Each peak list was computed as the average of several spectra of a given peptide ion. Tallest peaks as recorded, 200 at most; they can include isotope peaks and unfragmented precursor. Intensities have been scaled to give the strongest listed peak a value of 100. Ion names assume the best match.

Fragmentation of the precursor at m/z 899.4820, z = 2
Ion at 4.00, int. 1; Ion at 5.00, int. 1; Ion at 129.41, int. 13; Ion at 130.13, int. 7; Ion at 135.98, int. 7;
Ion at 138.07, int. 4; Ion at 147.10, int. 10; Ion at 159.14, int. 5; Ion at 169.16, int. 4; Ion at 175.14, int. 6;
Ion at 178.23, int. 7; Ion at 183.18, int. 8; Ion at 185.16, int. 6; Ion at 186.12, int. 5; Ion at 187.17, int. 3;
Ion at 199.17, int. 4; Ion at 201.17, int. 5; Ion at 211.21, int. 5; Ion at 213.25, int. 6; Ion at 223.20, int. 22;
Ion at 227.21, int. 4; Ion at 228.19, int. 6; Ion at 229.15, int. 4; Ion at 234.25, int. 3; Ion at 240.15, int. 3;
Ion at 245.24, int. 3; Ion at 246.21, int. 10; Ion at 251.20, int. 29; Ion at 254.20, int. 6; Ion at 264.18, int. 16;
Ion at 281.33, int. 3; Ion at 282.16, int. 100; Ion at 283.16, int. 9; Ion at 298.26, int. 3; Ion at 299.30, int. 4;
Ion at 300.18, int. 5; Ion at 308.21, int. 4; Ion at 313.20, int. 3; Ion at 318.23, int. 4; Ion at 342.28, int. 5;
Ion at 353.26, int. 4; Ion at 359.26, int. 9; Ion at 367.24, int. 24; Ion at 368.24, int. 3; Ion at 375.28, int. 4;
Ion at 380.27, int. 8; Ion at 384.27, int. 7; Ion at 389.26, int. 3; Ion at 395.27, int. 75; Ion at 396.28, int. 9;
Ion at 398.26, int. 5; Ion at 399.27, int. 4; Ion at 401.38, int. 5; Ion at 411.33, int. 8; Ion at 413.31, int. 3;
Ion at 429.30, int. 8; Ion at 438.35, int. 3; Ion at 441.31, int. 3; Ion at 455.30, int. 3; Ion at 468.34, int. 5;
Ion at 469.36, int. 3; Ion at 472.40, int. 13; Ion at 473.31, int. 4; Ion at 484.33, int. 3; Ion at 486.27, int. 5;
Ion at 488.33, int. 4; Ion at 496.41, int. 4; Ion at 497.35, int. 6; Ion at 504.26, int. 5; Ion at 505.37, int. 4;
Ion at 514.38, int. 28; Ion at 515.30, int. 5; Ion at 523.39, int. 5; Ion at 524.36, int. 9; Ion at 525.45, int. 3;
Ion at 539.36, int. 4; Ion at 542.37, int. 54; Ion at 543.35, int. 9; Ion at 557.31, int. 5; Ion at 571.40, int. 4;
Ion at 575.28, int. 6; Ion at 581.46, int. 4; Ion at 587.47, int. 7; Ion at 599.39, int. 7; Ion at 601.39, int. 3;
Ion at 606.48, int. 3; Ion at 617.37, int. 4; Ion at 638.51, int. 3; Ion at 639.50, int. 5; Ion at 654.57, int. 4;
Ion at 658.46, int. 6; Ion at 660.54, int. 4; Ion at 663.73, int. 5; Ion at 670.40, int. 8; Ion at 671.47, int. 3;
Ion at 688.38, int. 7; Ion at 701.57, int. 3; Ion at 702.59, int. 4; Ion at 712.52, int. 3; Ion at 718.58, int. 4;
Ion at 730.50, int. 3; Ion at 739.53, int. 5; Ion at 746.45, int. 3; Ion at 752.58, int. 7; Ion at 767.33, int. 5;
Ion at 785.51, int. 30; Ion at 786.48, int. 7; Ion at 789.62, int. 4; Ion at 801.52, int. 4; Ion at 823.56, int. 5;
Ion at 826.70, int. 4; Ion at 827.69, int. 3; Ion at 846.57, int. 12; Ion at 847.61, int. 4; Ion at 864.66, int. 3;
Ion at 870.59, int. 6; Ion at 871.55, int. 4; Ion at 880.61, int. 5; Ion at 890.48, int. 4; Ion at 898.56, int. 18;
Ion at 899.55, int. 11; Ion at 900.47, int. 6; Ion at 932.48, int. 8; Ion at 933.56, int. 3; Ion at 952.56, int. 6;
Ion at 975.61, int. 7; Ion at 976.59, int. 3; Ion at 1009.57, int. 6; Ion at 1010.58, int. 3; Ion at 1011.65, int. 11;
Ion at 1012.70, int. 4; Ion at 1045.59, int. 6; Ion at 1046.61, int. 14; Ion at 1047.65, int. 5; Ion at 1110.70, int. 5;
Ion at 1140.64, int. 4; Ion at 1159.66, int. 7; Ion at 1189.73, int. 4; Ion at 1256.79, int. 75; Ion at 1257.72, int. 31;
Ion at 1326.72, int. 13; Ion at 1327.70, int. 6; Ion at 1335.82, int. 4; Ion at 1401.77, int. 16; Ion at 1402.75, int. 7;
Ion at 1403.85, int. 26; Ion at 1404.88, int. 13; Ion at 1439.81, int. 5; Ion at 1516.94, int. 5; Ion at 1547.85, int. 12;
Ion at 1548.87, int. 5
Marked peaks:
147.10  y1+ +K
246.21  y2+ +V
359.26  y3+ +I
472.40  y4+ +I
587.47  y5+ +D
658.46  y6+ +A
789.62  y7+ +M
846.57  y8+ +G
975.61  y9+ +E
1046.61  y10+ +A
1159.66  y11+ +I
1256.79  y12+ +P
1403.85  y13+ +F
1516.94  y14+ +L
282.16  b3+ +SGH
395.27  b4+ +L
542.37  b5+ +F
639.50  b6+ +P
752.58  b7+ +I
823.56  b8+ +A
952.56  b9+ +E
1009.57  b10+ +G
1140.64  b11+ +M
1326.72  b13+ +AD
1439.81  b14+ +I
130.13  y1-NH3+
228.19  y2-H2O+
342.28  y3-NH3+
264.18  b3-H2O+
524.36  b5-H2O+
254.20  a3+
367.24  a4+
514.38  a5+
396.28  b4+ 13C
473.31  y4+ 13C
525.45  b5-H2O+ 13C
543.35  b5+ 13C
847.61  y8+ 13C
976.59  y9+ 13C
1010.58  b10+ 13C
1047.65  y10+ 13C
1257.72  y12+ 13C
1327.70  b13+ 13C
1404.88  y13+ 13C
Likeliest peptide: SGHLFPIAEGMADIIVK
ID confidence: 0.99
Competing matches: none found
Molecular formula: C82H132N20O23S; Matched intensity: 53%; Bonds covered: 14 of 16

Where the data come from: The sample analysed here came from Zea mays. Note that fragmentation was by HCD. The fragment scans are low resolution (about ±0.5 m/z).